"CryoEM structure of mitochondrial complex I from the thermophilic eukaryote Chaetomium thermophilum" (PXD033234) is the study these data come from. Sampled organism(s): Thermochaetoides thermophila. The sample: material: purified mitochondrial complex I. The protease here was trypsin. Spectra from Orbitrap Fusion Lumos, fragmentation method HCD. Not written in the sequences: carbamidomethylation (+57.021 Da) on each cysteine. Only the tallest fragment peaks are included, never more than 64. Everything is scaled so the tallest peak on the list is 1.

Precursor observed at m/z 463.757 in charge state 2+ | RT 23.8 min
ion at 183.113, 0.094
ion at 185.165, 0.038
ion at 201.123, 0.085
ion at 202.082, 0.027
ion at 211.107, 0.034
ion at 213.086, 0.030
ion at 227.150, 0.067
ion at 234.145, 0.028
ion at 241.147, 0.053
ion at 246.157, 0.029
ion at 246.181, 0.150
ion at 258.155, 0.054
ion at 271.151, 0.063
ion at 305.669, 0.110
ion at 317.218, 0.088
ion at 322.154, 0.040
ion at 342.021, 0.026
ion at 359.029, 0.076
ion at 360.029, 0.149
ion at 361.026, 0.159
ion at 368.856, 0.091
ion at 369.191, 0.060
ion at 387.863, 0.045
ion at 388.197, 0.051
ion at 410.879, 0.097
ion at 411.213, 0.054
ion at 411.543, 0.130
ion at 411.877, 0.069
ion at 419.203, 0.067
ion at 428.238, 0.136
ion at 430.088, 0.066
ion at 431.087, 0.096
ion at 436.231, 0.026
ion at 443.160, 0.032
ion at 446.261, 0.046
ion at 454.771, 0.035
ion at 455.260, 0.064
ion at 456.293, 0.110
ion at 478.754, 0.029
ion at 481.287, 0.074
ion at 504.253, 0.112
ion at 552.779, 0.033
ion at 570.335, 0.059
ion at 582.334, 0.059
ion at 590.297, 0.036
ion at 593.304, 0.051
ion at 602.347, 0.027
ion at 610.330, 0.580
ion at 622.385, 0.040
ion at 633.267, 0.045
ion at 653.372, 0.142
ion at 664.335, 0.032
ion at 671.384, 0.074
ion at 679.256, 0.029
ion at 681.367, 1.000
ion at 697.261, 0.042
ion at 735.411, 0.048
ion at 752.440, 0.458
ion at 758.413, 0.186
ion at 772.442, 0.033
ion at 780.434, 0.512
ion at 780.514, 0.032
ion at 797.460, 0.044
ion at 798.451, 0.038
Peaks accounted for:
mz,ion
456.293,y4
570.335,y5 +N
671.384,y6 +T
758.413,y7 +S
428.238,y8²⁺ +P
653.372,y6-H2O
Plausible peptides:
  APSTNPALR, probability 90%
Formula: C39H67N13O13; Bond coverage: 5 of 8; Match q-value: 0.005; From protein: Mitochondrial import inner membrane translocase subunit TIM54 (CTHT_0034980, G0S6N2); Protein positions: 20-28; Precursor neutral mass: 925.499 Da
Probable second peptide in the scan: RNPIEAVK, charge 2, m/z 463.77; its peaks: y2 246.181, b2 271.151, y3 317.218, y4 446.261, b4 481.287, b5 610.330, b6 681.367, b7 780.434